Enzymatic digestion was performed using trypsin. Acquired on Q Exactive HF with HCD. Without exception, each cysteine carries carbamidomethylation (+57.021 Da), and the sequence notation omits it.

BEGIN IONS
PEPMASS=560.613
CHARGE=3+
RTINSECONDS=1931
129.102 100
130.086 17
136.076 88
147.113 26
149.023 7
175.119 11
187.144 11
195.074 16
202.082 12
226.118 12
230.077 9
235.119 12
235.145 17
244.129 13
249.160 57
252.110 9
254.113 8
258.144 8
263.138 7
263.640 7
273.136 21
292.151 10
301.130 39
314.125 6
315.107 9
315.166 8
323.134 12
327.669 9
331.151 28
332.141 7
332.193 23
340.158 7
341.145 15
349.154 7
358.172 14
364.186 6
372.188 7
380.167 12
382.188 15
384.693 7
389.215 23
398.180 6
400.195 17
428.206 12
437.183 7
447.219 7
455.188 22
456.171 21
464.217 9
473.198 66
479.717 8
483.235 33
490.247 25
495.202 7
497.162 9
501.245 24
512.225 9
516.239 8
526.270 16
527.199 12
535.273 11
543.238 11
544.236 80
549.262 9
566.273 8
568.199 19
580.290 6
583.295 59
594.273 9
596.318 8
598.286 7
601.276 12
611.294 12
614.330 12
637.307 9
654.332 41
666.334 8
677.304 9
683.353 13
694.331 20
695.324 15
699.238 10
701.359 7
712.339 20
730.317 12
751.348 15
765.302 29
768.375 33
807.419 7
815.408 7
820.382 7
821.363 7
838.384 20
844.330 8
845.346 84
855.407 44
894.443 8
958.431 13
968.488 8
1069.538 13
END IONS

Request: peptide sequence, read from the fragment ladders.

The precursor appears at m/z 560.613 with charge 3+; its neutral mass is 1678.817 Da.

Series: y; read from: C-terminus; start: water plus a proton (19.018):
y1 147.113: +128.095 = K
y3 389.215: +242.102 = tentatively N + Q, order unknown
y4 526.270: +137.055 = H
y5 583.295: +57.025 = G
y6 654.332: +71.037 = A
y7 768.375: +114.043 = N
y8 855.407: +87.032 = S
y9 968.488: +113.081 = L/I
y10 1069.538: +101.050 = T
From the last y ion up to MH+: 610.29 = a gap (residues unknown)

In the b series, reading runs from the N-terminus and begins at a proton (1.007):
b ion 512.225: +511.218 = a gap (residues unknown)
b ion 611.294: +99.069 = V
b ion 712.339: +101.045 = T

From these steps alone: <511.218>VTLSNAGH<242.102>K. I and L are not distinguished.

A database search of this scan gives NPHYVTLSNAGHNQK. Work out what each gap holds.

NPHY accounts for the 511.218 gap (calc. 511.218).
NQ accounts for the 242.102 gap (calc. 242.102).
Calculated mass 1678.818 Da; observed 1678.817 Da.

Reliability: secure, 99%
What each peak is:
y1-H2O	129.10
Imm-Y	136.08
y5	583.30
y8	855.41
y6	654.33
y7	768.38
b3-H2O	331.15
y1	147.11
y13+++	490.25
int HYVT	501.25
y3	389.22
b6-H2O	694.33
b6	712.34
y8-NH3	838.38
int HYV	400.20
y1-NH3	130.09
y4	526.27
b2-NH3	195.07
y7-NH3	751.35
y10	1069.54
y8++	428.21
int HNQ	380.17
b5	611.29
y10++	535.27
y5++	292.15
b5-NH3	594.27
y6++	327.67
b4	512.23
y6-NH3	637.31
int LSN	315.17
b8-H2O	894.44
y12++	666.33
y9	968.49
y5-NH3	566.27
y2-NH3	258.14
y4++	263.64
y3-NH3	372.19
b4-NH3	495.20
y7++	384.69
b7-H2O	807.42
int PHY	398.18
int YVT	364.19